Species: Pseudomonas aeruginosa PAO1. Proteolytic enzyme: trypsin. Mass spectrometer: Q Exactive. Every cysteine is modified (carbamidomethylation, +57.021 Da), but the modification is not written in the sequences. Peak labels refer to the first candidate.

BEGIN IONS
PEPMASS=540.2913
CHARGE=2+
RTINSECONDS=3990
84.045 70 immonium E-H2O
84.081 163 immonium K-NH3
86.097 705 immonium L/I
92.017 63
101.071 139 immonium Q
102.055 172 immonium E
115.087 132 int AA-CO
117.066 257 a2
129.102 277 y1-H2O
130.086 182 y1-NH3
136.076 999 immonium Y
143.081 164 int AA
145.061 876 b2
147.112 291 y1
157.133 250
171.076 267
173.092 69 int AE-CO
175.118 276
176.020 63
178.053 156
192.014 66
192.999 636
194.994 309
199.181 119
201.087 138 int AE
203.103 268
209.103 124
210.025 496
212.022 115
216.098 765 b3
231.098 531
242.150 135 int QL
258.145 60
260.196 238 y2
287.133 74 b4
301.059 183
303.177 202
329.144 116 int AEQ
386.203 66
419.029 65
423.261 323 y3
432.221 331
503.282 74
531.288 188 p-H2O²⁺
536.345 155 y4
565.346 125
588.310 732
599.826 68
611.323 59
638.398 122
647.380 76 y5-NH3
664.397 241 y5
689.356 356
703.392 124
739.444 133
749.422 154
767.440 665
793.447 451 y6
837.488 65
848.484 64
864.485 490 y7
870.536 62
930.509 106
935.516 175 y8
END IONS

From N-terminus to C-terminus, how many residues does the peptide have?
10 residues in total.

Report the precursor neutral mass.
By the relation M = (m/z − 1.00728) × 2, M is 1078.568 Da.

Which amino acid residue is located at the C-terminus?
Lysine, i.e. K.

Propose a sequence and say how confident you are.
1. SGAAEQLYLK: 0.99
Probably co-isolated: IIRPSAEYTGVEQR, 3+, precursor 540.29. Ions: 175.118 is y1; 303.177 is y2; 432.221 is y3; 588.310 is y5; 638.398 is b6; 689.356 is y6; 767.440 is b7; 930.509 is b8